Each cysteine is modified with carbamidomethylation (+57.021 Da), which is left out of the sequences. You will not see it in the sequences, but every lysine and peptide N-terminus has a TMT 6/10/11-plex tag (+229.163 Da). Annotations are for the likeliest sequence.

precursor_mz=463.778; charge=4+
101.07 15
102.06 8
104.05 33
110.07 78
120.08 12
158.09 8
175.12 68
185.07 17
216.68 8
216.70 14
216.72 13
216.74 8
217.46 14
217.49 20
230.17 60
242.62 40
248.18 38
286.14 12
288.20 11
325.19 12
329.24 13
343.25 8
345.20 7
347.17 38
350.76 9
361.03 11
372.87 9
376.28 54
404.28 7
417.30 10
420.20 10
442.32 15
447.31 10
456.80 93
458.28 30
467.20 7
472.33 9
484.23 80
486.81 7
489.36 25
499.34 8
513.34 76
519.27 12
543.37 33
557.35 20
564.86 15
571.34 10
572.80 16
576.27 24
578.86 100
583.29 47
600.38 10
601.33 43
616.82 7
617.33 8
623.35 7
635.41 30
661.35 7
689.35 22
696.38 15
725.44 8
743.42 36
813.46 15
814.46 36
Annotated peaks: {"175.12": "y1", "347.17": "y3", "484.23": "y4", "242.62": "y4^2", "583.29": "y5", "696.38": "y6", "343.25": "b1", "350.76": "b2^2", "456.80": "b4^2", "513.34": "b5^2", "578.86": "b6^2", "635.41": "b7^2", "158.09": "y1-17", "467.20": "y4-17", "104.05": "immonium M", "110.07": "immonium H", "230.17": "tag ion"}
Sequence: LKPDIMIVHGDR (prob. 99%)
Modifications: only the fixed ones
Bonds covered: 9 of 11
Protein match: Bifunctional UDP-N-acetylglucosamine 2-epimerase/N-acetylmannosamine kinase (Gne, O35826)
Residues: 102-113
Taxon: Rattus norvegicus
Order not shown by the fragments: P3-D4, G10-D11

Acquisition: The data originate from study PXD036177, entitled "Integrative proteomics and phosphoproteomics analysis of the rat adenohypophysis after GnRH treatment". The sample under study is from Rattus norvegicus. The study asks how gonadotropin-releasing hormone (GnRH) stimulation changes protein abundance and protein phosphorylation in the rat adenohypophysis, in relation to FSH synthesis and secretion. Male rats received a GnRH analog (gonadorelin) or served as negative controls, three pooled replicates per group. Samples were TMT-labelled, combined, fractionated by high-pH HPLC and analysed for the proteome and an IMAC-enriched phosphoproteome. Recorded for this sample: material: adenohypophysis; multiplexed conditions: negative control and GnRH (gonadorelin) treated. Proteolysis: trypsin. Acquisition details: instrument Q Exactive HF, fragmentation HCD.